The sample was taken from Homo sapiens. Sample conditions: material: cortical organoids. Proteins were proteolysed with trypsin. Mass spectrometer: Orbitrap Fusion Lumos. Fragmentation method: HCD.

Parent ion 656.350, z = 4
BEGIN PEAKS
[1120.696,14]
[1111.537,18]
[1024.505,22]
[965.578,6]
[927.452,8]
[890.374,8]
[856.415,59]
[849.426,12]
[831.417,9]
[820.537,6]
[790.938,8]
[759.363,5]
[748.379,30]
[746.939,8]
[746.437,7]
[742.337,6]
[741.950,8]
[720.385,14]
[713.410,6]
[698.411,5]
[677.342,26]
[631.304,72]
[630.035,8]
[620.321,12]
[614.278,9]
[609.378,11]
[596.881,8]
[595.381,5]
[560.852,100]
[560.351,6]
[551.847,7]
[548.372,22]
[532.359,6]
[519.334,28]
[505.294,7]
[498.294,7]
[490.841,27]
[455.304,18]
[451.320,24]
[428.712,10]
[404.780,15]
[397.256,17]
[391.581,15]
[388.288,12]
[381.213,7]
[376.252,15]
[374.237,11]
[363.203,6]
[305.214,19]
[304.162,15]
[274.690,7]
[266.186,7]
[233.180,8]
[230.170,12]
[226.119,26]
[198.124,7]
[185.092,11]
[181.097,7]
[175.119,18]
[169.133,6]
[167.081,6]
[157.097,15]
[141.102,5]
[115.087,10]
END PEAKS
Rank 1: [TMTpro]-AK[TMTpro]TQT[Phospho]PPVSPAPQPTEER
Probability: 0.99
Mods: a TMTpro tag on the N-terminus, a TMTpro tag on K2 and phosphorylation on T5
Calculated mass: 2621.3711 Da
Explained intensity: 57%
Backbone bonds with an ion: 12 of 17
Precursor neutral mass: 2621.371 Da
What each peak is:
BEGIN PEAKS
[1120.696,14] (b5-H3PO4)
[1111.537,18] (y10)
[1024.505,22] (y9)
[965.578,6] (unknown)
[927.452,8] (y8)
[890.374,8] (unknown)
[856.415,59] (y7)
[849.426,12] (unknown)
[831.417,9] (unknown)
[820.537,6] (unknown)
[790.938,8] (b9-H2O++)
[759.363,5] (y6)
[748.379,30] (unknown)
[746.939,8] (unknown)
[746.437,7] (unknown)
[742.337,6] (y6-NH3)
[741.950,8] (unknown)
[720.385,14] (unknown)
[713.410,6] (unknown)
[698.411,5] (unknown)
[677.342,26] (unknown)
[631.304,72] (y5)
[630.035,8] (unknown)
[620.321,12] (unknown)
[614.278,9] (y5-NH3)
[609.378,11] (b6-H3PO4++)
[596.881,8] (unknown)
[595.381,5] (unknown)
[560.852,100] (b5-H3PO4++)
[560.351,6] (unknown)
[551.847,7] (unknown)
[548.372,22] (unknown)
[532.359,6] (unknown)
[519.334,28] (b4++)
[505.294,7] (unknown)
[498.294,7] (unknown)
[490.841,27] (unknown)
[455.304,18] (b3++)
[451.320,24] (unknown)
[428.712,10] (y7++)
[404.780,15] (b2++)
[397.256,17] (unknown)
[391.581,15] (unknown)
[388.288,12] (unknown)
[381.213,7] (int(PPVS))
[376.252,15] (b1)
[374.237,11] (unknown)
[363.203,6] (unknown)
[305.214,19] (tag ion)
[304.162,15] (y2)
[274.690,7] (unknown)
[266.186,7] (unknown)
[233.180,8] (unknown)
[230.170,12] (unknown)
[226.119,26] (int(PQ))
[198.124,7] (int(PQ-CO))
[185.092,11] (int(SP))
[181.097,7] (unknown)
[175.119,18] (y1)
[169.133,6] (unknown)
[167.081,6] (int(SP-H2O))
[157.097,15] (int(SP-CO))
[141.102,5] (unknown)
[115.087,10] (unknown)
END PEAKS